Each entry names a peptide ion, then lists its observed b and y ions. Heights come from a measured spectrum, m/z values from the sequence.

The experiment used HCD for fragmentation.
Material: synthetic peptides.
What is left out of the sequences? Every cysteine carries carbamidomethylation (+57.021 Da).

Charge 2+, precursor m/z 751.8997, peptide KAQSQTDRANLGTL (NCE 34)
[200.139]=23.0[b2] [233.150]=35.0[y2] [328.198]=20.0[b3] [550.776]=29.0[b10++] [607.318]=31.0[b11++] [635.829]=23.0[b12++]
[686.352]=36.0[b13++] [744.436]=19.0[y7] [759.363]=20.0[b7] [960.511]=39.0[y9] [986.501]=12.0[b9] [1088.569]=28.0[y10]
[1100.544]=19.0[b10] [1175.601]=100.0[y11] [1303.660]=36.0[y12] [1374.697]=69.0[y13]

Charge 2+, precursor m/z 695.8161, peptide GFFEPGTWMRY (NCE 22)
[205.097]=6.0[b2] [338.182]=3.0[y2] [352.166]=23.0[b3] [455.716]=21.0[y7++] [469.223]=4.0[y3] [481.208]=22.0[b4]
[520.237]=3.0[y8++] [578.261]=1.0[b5] [593.771]=7.0[y9++] [605.279]=2.0[b10++] [655.302]=4.0[y4] [736.330]=2.0[b7]
[756.350]=1.0[y5] [813.371]=5.0[y6] [910.424]=100.0[y7] [922.409]=2.0[b8] [1039.467]=13.0[y8] [1053.450]=1.0[b9]
[1186.535]=5.0[y9]

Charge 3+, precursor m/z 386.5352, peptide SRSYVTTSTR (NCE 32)
[175.119]=37.0[y1] [232.627]=2.0[y4++] [244.140]=11.0[b2] [276.167]=12.0[y2] [331.172]=30.0[b3] [347.680]=2.0[b6++]
[363.199]=45.0[y3] [464.246]=58.0[y4] [494.236]=100.0[b4] [565.294]=85.0[y5] [593.304]=25.0[b5] [664.362]=1.0[y6]
[694.352]=3.0[b6]